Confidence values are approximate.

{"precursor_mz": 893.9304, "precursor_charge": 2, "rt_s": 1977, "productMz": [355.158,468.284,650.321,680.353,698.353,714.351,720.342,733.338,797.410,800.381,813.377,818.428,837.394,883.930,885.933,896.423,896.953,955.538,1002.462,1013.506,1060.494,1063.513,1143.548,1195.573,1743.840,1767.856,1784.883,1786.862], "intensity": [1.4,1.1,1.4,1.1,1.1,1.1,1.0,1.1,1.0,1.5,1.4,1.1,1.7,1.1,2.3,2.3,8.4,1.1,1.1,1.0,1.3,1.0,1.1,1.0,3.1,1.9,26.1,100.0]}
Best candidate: LPVSATESAMSYEVFR
Confidence: 85%
Also possible: another sequence or form (15%)
Formula: C79H123N19O26S
Monoisotopic mass: 1785.8607 Da
Precursor error: -8.1 ppm
Explained intensity: 63%
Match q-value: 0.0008
From protein: Choline monooxygenase, chloroplastic (PDIGIT_LOCUS13895, A0A9W4UQZ4)
Location: 287-302
Species: Periconia digitata
Residues whose order the peaks leave open: P2-A5, T6-S8, A9-M10, S11-R16
Annotation: b(5) = 468.284, b(7)-H2O = 680.353, y(6) = 800.381, y(15)²⁺ = 837.394, y(8) = 1002.462, precursor = 1786.862

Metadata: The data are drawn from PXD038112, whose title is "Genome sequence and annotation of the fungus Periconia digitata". Organism of origin: Periconia digitata. The proteins were cleaved with trypsin. The spectra were recorded on timsTOF Pro.